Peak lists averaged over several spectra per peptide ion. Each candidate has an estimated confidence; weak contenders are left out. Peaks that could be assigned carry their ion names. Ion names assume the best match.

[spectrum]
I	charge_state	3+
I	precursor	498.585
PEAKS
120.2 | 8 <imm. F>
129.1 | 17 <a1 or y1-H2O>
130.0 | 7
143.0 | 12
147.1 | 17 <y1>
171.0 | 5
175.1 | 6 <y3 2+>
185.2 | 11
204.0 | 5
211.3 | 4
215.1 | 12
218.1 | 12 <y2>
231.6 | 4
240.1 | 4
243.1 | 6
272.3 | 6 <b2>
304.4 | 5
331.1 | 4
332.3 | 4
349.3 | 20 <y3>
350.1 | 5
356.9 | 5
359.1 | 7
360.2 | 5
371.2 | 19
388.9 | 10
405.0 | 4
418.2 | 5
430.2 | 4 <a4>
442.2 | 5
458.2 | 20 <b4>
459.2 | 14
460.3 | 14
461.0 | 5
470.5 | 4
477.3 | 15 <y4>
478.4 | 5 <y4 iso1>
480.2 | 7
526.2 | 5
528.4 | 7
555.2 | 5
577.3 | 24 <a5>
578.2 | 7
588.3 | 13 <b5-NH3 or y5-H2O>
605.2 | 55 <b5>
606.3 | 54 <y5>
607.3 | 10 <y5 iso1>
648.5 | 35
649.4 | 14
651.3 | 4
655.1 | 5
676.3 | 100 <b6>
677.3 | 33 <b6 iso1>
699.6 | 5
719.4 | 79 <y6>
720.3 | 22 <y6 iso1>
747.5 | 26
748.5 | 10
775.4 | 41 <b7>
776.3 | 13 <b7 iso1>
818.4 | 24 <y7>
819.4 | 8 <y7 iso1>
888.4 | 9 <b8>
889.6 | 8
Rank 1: RDEGFAVLEQMAK, almost certain, 99%
Mods: none
Elemental formula: C64H104N18O21S
Calculated mass: 1492.7344 Da
Matched intensity: 65%
Source protein: Cellulose synthase operon protein C (bcsC, P37650)
Taxon: Escherichia coli

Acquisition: The sample was prepared from Escherichia coli. Fragmented by HCD. Low-resolution MS/MS; allow 0.5 m/z on fragment masses.